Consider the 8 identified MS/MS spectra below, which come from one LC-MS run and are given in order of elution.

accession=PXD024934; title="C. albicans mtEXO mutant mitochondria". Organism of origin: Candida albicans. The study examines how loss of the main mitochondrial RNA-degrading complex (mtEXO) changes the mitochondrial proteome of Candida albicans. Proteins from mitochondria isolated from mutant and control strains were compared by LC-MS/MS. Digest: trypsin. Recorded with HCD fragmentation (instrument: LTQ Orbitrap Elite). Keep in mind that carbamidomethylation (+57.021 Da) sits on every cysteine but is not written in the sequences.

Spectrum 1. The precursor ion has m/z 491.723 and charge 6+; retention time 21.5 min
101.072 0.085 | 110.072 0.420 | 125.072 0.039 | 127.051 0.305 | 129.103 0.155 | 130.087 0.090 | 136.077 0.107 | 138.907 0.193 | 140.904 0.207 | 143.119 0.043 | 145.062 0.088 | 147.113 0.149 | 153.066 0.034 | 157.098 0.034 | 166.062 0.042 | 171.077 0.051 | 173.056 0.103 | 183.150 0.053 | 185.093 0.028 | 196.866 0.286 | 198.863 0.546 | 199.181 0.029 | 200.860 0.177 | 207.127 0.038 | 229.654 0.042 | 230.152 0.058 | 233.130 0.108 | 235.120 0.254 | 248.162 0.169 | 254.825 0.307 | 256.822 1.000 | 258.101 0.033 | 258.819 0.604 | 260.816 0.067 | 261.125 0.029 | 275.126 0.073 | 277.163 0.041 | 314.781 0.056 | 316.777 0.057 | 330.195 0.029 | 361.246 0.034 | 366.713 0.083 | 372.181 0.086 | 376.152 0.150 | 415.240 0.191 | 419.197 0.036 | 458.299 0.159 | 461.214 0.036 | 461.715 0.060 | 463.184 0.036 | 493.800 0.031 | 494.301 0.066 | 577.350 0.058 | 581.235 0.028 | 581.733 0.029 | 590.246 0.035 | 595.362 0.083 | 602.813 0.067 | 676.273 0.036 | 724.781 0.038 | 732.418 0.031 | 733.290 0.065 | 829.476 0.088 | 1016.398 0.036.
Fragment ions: 147.113 is y1 +K | 248.162 is y2 +T | 361.246 is y3 +I | 458.299 is y4 +P | 229.654 is y4 2+ | 595.362 is y5 +H | 732.418 is y6 +H | 366.713 is y6 2+ | 829.476 is y7 +P | 415.240 is y7 2+ | 277.163 is y7 3+ | 602.813 is y10 2+ +PYD | 173.056 is b2 +GD | 676.273 is b12 2+ | 733.290 is b13 2+ +N | 129.103 is y1-H2O | 130.087 is y1-NH3 | 230.152 is y2-H2O | 577.350 is y5-H2O | 724.781 is b13-NH3 2+ | 145.062 is a2 | 372.181 is int(PHH) | 376.152 is int(PYD) | 463.184 is int(SPYD) | 110.072 is imm(H) | 136.077 is imm(Y)
Suggested sequence: GDNSSNHHHHNNNSTSPYDPHHPITK at M+1 [very likely, 90%]
Elemental formula: C122H174N44O43
Calculated monoisotopic mass: 2943.2781 Da
Matched intensity: 34%
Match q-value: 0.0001
Observed mass: 2944.294 Da (M+1 peak)
Order not fixed by the main ion series: G1-D2, N3-N12, S14-S16, P17-D19

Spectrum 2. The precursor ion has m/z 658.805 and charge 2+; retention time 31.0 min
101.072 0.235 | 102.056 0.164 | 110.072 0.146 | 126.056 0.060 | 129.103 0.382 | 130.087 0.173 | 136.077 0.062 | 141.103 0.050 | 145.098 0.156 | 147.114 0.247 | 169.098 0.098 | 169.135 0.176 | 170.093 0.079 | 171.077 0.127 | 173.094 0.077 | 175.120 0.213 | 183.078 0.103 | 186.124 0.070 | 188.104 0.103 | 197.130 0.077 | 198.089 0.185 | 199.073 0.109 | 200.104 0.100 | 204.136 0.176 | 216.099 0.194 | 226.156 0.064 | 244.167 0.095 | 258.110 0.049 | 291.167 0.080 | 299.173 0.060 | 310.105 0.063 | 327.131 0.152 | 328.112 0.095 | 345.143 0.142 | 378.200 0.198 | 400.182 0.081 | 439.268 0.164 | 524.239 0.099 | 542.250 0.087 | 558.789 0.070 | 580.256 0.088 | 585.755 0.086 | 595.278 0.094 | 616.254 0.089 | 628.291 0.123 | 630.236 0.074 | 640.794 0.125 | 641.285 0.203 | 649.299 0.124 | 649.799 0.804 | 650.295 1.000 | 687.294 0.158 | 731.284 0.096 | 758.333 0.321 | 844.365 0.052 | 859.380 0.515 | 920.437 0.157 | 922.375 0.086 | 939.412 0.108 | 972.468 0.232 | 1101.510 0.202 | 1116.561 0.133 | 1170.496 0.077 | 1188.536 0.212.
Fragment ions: 147.114 is y1 +K | 204.136 is y2 +G | 291.167 is y3 +S | 378.200 is y4 +S | 616.254 is y6 +TD[Cation:Na] | 687.294 is y7 +A | 758.333 is y8 +A | 859.380 is y9 +T | 972.468 is y10 +L | 1101.510 is y11 +E | 1188.536 is y12 +S | 216.099 is b2 +QS | 345.143 is b3 +E | 939.412 is b9 | 1170.496 is b12 +SSG | 129.103 is y1-H2O | 130.087 is y1-NH3 | 186.124 is y2-H2O | 198.089 is b2-H2O | 199.073 is b2-NH3 | 327.131 is b3-H2O | 328.112 is b3-NH3 | 542.250 is b5-NH3 | 922.375 is b9-NH3 | 101.072 is a1 | 188.104 is a2 | 649.799 is p-H2O 2+ | 650.295 is p-NH3 2+ | 145.098 is int(TA-CO) | 173.094 is int(TA) | 310.105 is int(ATD[Cation:Na]) | 102.056 is imm(E)
Suggested sequence: QSELTAATDSSGK with a sodium ion in place of a proton (+21.982 Da); the site is not settled [very likely, 90%]
Observed mass: 1315.595 Da

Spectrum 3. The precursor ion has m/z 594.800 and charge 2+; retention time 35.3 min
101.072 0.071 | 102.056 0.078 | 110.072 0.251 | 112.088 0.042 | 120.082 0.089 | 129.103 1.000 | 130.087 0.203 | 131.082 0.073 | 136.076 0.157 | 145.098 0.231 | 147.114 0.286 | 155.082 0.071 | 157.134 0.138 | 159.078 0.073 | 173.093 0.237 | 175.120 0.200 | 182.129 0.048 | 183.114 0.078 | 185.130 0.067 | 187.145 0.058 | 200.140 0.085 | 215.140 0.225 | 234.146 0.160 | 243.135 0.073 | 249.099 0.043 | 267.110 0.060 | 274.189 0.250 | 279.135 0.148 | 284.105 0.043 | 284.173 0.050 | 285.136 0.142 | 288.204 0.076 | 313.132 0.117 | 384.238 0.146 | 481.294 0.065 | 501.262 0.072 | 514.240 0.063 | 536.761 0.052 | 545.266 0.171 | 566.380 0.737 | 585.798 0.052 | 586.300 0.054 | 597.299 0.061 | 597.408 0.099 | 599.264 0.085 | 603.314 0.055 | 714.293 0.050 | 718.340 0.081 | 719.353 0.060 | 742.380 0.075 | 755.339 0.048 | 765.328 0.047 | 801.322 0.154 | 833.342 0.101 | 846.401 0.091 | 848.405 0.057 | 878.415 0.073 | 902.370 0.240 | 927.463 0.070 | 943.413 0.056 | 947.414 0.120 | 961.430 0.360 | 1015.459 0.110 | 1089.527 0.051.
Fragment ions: 147.114 is y1 +K | 234.146 is y2 +S | 718.340 is y6 | 846.401 is y7 +Q | 961.430 is y8 +D | 1089.527 is y9 +K | 545.266 is y9 2+ | 755.339 is b6 | 129.103 is y1-H2O | 130.087 is y1-NH3 | 943.413 is y8-H2O | 585.798 is p-H2O 2+ | 101.072 is imm(Q) | 120.082 is imm(F) | 586.300 is p-H2O 2+ iso1
Suggested sequence: VKDQFDSISK with a sodium ion in place of a proton (+21.982 Da); the site is not settled [very likely, 90%]
Observed mass: 1187.585 Da

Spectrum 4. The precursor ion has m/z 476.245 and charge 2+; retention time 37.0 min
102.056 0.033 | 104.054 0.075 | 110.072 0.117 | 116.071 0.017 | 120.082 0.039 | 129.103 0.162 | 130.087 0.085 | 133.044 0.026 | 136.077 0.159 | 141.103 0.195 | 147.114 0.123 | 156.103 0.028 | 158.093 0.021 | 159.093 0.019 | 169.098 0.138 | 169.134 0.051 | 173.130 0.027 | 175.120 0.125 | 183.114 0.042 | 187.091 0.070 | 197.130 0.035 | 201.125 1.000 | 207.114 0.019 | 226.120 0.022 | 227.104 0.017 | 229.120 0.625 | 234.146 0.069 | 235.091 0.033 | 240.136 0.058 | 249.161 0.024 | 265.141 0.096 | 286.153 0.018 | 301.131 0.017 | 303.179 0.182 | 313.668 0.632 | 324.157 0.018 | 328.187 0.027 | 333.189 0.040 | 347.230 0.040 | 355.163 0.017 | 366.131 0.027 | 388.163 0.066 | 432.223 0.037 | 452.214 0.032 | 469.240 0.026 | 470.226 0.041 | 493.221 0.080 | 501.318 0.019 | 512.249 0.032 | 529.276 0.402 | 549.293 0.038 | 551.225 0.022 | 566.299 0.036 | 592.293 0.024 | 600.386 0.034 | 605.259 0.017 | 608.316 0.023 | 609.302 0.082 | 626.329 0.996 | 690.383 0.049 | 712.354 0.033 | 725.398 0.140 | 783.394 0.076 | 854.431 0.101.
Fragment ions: 147.114 is y1 +K | 234.146 is y2 +S | 347.230 is y3 +L | 549.293 is y5 +SD | 712.354 is y6 +Y | 783.394 is y7 +A | 854.431 is y8 +A | 169.098 is b2 +PA | 240.136 is b3 +A | 605.259 is b6 +YSD | 129.103 is y1-H2O | 130.087 is y1-NH3 | 141.103 is a2 | 136.077 is imm(Y)
Suggested sequence: PAAYSDLSK [very likely, 95%]
Elemental formula: C42H66N10O15
Calculated monoisotopic mass: 950.4709 Da
Matched intensity: 19%
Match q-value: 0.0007
Observed mass: 950.475 Da
Order not fixed by the main ion series: S5-D6

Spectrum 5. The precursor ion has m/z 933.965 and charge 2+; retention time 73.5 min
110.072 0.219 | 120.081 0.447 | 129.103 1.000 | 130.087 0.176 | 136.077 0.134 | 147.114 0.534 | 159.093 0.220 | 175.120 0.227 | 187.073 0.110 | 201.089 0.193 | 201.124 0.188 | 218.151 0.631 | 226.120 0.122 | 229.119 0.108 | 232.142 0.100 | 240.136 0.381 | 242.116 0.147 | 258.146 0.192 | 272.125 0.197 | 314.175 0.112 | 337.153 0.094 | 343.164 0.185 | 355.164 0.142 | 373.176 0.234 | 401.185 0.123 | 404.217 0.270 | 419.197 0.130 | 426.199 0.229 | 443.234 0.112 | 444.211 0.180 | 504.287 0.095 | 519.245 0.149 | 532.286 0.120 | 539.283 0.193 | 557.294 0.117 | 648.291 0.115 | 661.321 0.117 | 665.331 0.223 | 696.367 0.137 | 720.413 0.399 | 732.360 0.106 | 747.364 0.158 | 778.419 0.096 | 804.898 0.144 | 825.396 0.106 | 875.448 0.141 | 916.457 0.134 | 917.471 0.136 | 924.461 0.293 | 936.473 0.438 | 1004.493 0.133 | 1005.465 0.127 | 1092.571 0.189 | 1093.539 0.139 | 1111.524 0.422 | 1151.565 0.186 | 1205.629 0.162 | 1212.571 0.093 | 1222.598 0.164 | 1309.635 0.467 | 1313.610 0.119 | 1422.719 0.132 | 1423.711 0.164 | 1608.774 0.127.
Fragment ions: 147.114 is y1 +K | 218.151 is y2 +A | 404.217 is y4 +AD | 519.245 is y5 +D | 648.291 is y6 +E | 747.364 is y7 +V | 875.448 is y8 +K | 1004.493 is y9 +E | 1151.565 is y10 +F | 1222.598 is y11 +A | 1309.635 is y12 +S | 1422.719 is y13 +L | 1608.774 is y15 +DA | 804.898 is y15 2+ | 258.146 is b2 +EK | 373.176 is b3 +D | 444.211 is b4 +A | 557.294 is b5 +L | 129.103 is y1-H2O | 130.087 is y1-NH3 | 201.124 is y2-NH3 | 240.136 is b2-H2O | 355.164 is b3-H2O | 426.199 is b4-H2O | 539.283 is b5-H2O | 924.461 is p-H2O 2+ | 187.073 is int(DA) | 229.119 is int(VE) | 504.287 is int(FEKV) | 120.081 is imm(F) | 1423.711 is y13 iso1
Suggested sequence: EKDALSAFEKVEDADAK at M+1 [near certain, 99%]
Elemental formula: C80H128N20O31
Calculated monoisotopic mass: 1864.9054 Da
Matched intensity: 58%
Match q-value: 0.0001
Observed mass: 1865.915 Da (M+1 peak)
Order not fixed by the main ion series: E1-K2, A14-D15

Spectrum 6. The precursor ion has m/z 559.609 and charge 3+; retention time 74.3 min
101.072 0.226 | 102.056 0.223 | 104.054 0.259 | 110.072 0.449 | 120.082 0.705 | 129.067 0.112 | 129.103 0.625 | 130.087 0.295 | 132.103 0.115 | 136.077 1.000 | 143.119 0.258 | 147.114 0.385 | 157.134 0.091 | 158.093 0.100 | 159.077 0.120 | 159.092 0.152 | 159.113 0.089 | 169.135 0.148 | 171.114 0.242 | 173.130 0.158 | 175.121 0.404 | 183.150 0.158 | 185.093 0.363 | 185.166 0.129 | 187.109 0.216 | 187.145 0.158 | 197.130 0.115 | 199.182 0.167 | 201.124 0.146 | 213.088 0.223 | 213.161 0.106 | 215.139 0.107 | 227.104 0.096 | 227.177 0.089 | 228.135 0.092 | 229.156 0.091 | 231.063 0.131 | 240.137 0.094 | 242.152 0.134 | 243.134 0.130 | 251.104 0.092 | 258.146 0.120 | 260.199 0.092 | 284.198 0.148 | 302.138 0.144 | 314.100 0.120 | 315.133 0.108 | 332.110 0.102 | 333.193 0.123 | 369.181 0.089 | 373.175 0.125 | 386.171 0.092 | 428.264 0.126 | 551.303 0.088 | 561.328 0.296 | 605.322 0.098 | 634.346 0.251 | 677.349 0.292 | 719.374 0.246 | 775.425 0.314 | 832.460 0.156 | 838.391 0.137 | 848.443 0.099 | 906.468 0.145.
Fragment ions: 147.114 is y1 +K | 260.199 is y2 +I | 634.346 is y6 | 848.443 is y8 +DV | 315.133 is b3 +AQD | 386.171 is b4 +A | 129.103 is y1-H2O | 130.087 is y1-NH3 | 101.072 is imm(Q) | 102.056 is imm(E)
Suggested sequence: AQDAVEDVDVSAESIK at M+1 [very likely, 90%]
Elemental formula: C69H114N18O30
Calculated monoisotopic mass: 1674.7948 Da
Matched intensity: 19%
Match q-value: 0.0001
Observed mass: 1675.805 Da (M+1 peak)
Order not fixed by the main ion series: A1-D3, V5-V8, D9-V10, S11-S14

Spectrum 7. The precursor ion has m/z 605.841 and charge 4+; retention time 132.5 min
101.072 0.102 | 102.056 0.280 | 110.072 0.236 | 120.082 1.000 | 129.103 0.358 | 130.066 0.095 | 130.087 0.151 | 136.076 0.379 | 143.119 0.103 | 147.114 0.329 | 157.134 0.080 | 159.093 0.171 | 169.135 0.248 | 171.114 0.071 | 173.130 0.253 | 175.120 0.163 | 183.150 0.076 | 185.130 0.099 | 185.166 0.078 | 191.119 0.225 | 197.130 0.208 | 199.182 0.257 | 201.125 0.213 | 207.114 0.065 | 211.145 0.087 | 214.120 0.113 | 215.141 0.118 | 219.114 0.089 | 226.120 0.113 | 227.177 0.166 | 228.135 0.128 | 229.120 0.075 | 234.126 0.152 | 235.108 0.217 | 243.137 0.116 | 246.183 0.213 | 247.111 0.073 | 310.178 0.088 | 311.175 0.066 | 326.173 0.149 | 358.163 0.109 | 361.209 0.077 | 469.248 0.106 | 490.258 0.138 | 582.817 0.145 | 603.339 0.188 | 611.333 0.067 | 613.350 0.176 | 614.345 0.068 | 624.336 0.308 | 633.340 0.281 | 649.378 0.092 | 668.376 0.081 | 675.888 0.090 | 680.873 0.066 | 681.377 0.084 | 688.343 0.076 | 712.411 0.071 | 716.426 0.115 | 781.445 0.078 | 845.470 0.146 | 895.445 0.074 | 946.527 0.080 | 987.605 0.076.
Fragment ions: 147.114 is y1 +K | 246.183 is y2 +V | 361.209 is y3 +D | 490.258 is y4 +E | 603.339 is y5 +L | 716.426 is y6 +L | 845.470 is y7 +E | 469.248 is b8 2+ | 582.817 is b10 2+ +IN | 633.340 is b11 2+ +T | 129.103 is y1-H2O | 130.087 is y1-NH3 | 624.336 is b11-H2O 2+ | 680.873 is b12-H2O 2+ | 681.377 is b12-NH3 2+ | 235.108 is a2 | 326.173 is int(PVE) | 358.163 is int(LED) | 102.056 is imm(E) | 110.072 is imm(H) | 120.082 is imm(F)
Suggested sequence: DFNKPVVHINTIPVELLEDVK at M+1 [near certain, 99%]
Elemental formula: C111H179N27O33
Calculated monoisotopic mass: 2418.3159 Da
Matched intensity: 47%
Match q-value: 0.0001
Observed mass: 2419.335 Da (M+1 peak)
Order not fixed by the main ion series: D1-H8, I9-N10, I12-V14

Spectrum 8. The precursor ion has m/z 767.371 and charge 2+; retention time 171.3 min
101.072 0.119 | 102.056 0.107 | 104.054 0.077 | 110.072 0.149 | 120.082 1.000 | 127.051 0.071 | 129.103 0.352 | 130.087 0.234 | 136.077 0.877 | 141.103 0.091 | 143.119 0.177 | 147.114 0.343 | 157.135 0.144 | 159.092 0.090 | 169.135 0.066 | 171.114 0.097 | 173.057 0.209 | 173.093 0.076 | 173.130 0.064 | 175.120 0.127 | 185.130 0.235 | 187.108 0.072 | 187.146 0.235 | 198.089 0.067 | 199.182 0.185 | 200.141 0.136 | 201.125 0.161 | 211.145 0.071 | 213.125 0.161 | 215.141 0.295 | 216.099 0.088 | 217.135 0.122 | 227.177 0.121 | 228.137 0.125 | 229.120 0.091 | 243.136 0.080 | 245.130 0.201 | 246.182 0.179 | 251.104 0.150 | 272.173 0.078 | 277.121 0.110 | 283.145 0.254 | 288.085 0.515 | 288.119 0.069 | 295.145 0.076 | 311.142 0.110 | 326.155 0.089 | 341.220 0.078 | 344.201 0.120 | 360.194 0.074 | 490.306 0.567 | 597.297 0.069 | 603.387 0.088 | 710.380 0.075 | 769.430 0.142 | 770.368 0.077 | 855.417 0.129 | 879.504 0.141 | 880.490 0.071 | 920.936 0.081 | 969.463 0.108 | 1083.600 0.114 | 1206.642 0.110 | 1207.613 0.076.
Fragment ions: 147.114 is y1 +K | 246.182 is y2 +V | 490.306 is y4 +PF | 603.387 is y5 +L | 879.504 is y7 +FE | 1083.600 is y9 +GF | 173.057 is b2 +N[Deamidated]G | 288.085 is b3 +D | 129.103 is y1-H2O | 130.087 is y1-NH3 | 211.145 is int(LP) | 215.141 is int(EL-CO) | 217.135 is int(PF-CO) | 243.136 is int(EL) | 245.130 is int(PF) | 277.121 is int(FE) | 295.145 is int(FF) | 344.201 is int(PFV) | 102.056 is imm(E) | 120.082 is imm(F) | 136.077 is imm(Y)
Suggested sequence: N[Deamidated]GDYGFFELPFVK [near certain, 98%]
Elemental formula: C75H100N14O21
Calculated monoisotopic mass: 1532.7187 Da
Matched intensity: 54%
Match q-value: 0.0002
Observed mass: 1532.727 Da
Order not fixed by the main ion series: N1-G2, G5-F6, F7-E8, P10-F11